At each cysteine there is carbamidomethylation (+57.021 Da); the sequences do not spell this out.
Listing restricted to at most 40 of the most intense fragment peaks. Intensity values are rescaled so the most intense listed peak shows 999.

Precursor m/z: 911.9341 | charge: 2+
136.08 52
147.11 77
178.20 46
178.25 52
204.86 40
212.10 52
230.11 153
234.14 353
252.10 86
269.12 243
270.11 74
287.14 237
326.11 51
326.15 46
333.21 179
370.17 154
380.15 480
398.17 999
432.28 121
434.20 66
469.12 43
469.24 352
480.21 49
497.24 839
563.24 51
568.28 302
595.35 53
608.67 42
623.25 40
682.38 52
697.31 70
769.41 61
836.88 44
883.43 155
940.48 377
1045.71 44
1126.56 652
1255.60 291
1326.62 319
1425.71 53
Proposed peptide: [-17.0265]-QGTQVAEWGNSSYVVSK (99%)
Mods: cyclisation to pyroglutamate on the N-terminus
Chemical formula: C80H119N21O28
Precursor mass error: +0.2 ppm
Share of listed intensity explained: 90%
Bonds covered: 13 of 16
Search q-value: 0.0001
Protein match: carbonyl reductase (NADPH) (LOC113497934, A0A7E5VZM8)
Protein positions: 178-194
Protein's organism: Trichoplusia ni
Observed mass: 1821.854 Da
Peaks accounted for: 147.11 -> y1 +K, 234.14 -> y2 +S, 333.21 -> y3 +V, 432.28 -> y4 +V, 595.35 -> y5 +Y, 682.38 -> y6 +S, 769.41 -> y7 +S, 940.48 -> y9 +GN, 1126.56 -> y10 +W, 1255.60 -> y11 +E, 1326.62 -> y12 +A, 1425.71 -> y13 +V, 270.11 -> b3 +[-17.0265]-QGT, 398.17 -> b4 +Q, 497.24 -> b5 +V, 568.28 -> b6 +A, 697.31 -> b7 +E, 252.10 -> b3-H2O, 380.15 -> b4-H2O, 480.21 -> b5-NH3, 370.17 -> a4, 469.24 -> a5, 212.10 -> int TQ-H2O, 230.11 -> int TQ, 269.12 -> int GTQ-H2O, 287.14 -> int GTQ, 136.08 -> imm(Y)

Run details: Species in the dataset: Spodoptera frugiperda and Trichoplusia ni. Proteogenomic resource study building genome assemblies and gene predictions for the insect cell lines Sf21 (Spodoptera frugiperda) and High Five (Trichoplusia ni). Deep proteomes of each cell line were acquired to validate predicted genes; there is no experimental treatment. Recorded for this sample: strain: High Five; material: cells; extract: tryptic peptides, high pH reversed-phase prefractionated; method: MaxQuant Andromeda peak list, HCD FTMS. Protease: trypsin. Where isotope peaks gave a fragment's charge, it was converted to its singly charged m/z.